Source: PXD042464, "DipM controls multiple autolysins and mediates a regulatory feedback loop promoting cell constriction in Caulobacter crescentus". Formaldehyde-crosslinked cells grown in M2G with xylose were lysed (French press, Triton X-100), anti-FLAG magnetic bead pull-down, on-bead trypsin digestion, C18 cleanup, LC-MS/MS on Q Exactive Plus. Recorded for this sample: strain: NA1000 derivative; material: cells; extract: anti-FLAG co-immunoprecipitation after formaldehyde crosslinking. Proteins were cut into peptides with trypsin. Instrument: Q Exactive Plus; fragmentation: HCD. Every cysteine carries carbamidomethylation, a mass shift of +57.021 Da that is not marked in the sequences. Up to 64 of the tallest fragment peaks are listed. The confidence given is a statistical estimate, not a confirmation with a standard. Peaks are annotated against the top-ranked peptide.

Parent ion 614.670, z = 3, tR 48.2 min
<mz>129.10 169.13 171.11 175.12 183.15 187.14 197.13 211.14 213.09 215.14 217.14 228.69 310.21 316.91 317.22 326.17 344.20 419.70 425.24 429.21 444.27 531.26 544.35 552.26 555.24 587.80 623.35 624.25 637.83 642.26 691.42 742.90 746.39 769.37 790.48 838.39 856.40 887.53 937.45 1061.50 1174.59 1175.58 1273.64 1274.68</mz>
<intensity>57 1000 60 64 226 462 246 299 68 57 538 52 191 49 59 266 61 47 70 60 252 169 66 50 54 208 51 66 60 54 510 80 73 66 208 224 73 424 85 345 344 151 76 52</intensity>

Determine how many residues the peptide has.
The peptide has 17 residues.

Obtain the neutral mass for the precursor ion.
1840.988 Da, obtained as 3 × (m/z − 1.00728).

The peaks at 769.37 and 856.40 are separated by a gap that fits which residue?
The gap amounts to 87.03; the matching residue is serine (S) at residue mass 87.03.

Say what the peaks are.
129.10 = y1-H2O, 187.14 = a2, 197.13 = b2-H2O, 215.14 = b2, 317.22 = y3, 344.20 = PVF internal, 419.70 = b8-H2O 2+, 444.27 = y8 2+, 544.35 = y5, 552.26 = b5-H2O, 691.42 = y6, 769.37 = b7, 790.48 = y7, 838.39 = b8-H2O, 856.40 = b8, 887.53 = y8, 937.45 = b9-H2O

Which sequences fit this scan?
* TLSMHQASVPVFVQGLK (confident, 99%)